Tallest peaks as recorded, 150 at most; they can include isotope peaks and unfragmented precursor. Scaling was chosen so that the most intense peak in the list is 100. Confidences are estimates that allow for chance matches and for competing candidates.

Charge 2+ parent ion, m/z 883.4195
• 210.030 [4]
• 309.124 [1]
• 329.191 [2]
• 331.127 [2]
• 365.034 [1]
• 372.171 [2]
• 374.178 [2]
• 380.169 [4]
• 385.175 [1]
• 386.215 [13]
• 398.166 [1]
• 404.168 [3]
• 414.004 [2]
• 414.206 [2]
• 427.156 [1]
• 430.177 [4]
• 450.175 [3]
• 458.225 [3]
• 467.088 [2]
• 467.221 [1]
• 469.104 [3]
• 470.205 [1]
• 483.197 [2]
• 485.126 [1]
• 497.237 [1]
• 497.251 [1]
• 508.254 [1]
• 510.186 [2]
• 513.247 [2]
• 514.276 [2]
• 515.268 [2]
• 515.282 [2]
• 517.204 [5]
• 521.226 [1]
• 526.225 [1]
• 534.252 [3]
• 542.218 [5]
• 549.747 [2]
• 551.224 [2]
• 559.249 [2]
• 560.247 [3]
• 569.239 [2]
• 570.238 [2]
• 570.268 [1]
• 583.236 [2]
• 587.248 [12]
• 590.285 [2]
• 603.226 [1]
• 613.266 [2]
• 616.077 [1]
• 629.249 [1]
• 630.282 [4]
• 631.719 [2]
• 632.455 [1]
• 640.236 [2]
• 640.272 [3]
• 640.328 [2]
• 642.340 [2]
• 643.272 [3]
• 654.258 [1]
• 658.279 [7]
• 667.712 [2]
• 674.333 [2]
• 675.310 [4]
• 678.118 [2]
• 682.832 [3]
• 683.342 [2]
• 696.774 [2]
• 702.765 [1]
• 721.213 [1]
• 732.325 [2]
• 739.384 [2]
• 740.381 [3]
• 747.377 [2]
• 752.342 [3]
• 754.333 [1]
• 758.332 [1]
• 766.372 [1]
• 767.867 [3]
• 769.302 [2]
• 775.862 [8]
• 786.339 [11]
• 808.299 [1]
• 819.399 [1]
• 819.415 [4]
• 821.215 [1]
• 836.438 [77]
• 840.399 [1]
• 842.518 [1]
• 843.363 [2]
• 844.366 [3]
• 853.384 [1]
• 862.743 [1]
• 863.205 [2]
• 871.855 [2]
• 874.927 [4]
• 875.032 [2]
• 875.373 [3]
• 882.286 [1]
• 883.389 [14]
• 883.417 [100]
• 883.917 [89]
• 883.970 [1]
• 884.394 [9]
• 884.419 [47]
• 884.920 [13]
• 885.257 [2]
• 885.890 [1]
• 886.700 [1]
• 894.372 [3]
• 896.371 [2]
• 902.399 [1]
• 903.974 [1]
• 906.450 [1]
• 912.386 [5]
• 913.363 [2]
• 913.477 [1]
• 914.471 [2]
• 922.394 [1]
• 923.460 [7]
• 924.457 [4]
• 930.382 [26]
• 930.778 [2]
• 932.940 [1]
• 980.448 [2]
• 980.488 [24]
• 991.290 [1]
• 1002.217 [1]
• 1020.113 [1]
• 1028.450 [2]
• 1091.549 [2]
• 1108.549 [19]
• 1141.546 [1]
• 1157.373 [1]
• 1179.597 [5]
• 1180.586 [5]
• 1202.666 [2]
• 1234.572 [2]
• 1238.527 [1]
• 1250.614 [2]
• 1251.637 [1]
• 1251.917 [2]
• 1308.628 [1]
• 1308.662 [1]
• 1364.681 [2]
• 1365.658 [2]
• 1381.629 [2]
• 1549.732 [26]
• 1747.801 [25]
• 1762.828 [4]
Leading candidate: SEGGAGGAAQGSPPQQGPGR
Match probability: 0.99
PTMs: none | Molecular formula: C70H112N26O28 | Error: +5.9 ppm | Explained intensity: 67% | Bonds covered: 14 of 19 | Source protein: Uncharacterized protein (CHLRE_18g749797v5, A0A2K3CNK3) | Location: 22-41 | Species: Chlamydomonas reinhardtii | Precursor neutral mass: 1764.824 Da | Residues whose order the peaks leave open: S1-E2, P18-R20
What each peak is: 329.19 (y3); 386.22 (y4); 514.28 (y5); 642.34 (y6); 739.38 (y7); 836.44 (y8); 923.46 (y9); 980.49 (y10); 1108.55 (y11); 1179.60 (y12); 1250.61 (y13); 1364.68 (y15); 682.83 (y15++); 1549.73 (y18); 331.13 (b4); 587.25 (b8); 658.28 (b9); 786.34 (b10); 843.36 (b11); 930.38 (b12); 497.25 (y5-NH3); 819.42 (y8-NH3); 906.45 (y9-NH3); 674.33 (y15-NH3++); 766.37 (y18-H2O++); 569.24 (b8-H2O); 640.27 (b9-H2O); 769.30 (b10-NH3); 912.39 (b12-H2O); 913.36 (b12-NH3); 559.25 (a8); 630.28 (a9); 902.40 (a12); 883.42 (parent++); 508.25 (int. PPQQG); 844.37 (b11 iso1); 883.92 (parent++ iso1); 884.42 (parent++ iso2); 884.92 (parent++ iso3); 924.46 (y9 iso1)

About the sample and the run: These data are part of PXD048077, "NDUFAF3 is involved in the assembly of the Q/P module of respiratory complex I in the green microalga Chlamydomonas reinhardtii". The origin of the sample is Chlamydomonas reinhardtii. Experimental condition: material: purified mitochondria; extract: immunoprecipitation eluate. The protease here was trypsin. The spectra were recorded on Q Exactive.